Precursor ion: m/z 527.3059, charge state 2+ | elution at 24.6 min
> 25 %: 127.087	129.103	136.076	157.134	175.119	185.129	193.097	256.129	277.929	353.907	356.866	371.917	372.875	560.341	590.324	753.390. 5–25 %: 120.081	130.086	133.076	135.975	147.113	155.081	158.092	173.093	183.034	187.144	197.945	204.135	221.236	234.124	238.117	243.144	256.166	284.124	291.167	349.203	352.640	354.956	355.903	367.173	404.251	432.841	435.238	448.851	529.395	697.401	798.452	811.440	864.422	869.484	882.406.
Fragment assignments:
147.113,y1
204.135,y2
291.167,y3
404.251,y4
560.341,y6
697.401,y7
349.203,y7^2+
798.452,y8
869.484,y9
185.129,b2
256.166,b3
129.103,y1-H2O
130.086,y1-NH3
157.134,a2
367.173,internal ATHG
Hits:
  AIATHGVLSGK 99%
PTMs: none
Chemical formula: C46H80N14O14
Theoretical neutral mass: 1052.5978 Da
Mass error: -0.6 ppm
Protein: ribose-phosphate diphosphokinase (GCM10007049_38530, A0A918QEL7)
Taxon: Echinicola pacifica

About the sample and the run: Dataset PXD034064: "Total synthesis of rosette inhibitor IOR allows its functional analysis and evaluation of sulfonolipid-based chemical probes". The proteins had been digested by trypsin.